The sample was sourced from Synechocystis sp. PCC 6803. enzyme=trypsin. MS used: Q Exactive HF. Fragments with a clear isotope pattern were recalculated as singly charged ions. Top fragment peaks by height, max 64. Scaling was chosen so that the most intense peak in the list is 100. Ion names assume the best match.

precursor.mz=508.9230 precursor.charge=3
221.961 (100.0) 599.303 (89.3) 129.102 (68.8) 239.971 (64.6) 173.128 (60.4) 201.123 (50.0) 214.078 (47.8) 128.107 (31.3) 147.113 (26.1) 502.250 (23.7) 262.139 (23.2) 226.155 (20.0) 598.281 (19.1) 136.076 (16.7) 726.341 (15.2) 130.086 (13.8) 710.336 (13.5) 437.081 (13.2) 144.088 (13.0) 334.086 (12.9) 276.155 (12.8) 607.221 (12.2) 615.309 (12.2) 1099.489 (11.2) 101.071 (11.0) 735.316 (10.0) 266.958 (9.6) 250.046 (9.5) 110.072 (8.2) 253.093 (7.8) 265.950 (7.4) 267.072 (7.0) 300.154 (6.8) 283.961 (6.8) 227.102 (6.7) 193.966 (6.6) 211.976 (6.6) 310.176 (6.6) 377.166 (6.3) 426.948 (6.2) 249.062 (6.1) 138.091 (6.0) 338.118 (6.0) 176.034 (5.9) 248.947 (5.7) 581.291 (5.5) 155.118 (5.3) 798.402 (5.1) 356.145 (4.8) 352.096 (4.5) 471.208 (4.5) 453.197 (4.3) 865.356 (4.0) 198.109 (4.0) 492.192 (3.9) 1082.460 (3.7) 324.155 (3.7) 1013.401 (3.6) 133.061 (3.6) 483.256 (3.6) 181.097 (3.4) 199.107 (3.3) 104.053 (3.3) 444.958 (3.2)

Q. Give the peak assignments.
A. 101.071 Imm-Q | 129.102 y1-H2O | 130.086 y1-NH3 | 147.113 y1 | 173.128 a2 | 201.123 b2 | 276.155 y2 | 300.154 y5^2+ | 324.155 internal PPE | 356.145 internal PEE | 453.197 internal PPEE | 483.256 internal PKGEA | 502.250 y4 | 581.291 y5-H2O | 598.281 internal PKGEAD | 599.303 y5 | 710.336 y6-NH3 | 798.402 b8 | 1082.460 y10-NH3 | 1099.489 y10

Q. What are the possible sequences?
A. VTPKGEADQPPEEK
Confidence in the match: very strong

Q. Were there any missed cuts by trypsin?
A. 1, namely after K4.

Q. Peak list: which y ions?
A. y1, y2, y4, y5 and y10.

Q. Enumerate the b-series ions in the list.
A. b2 and b8.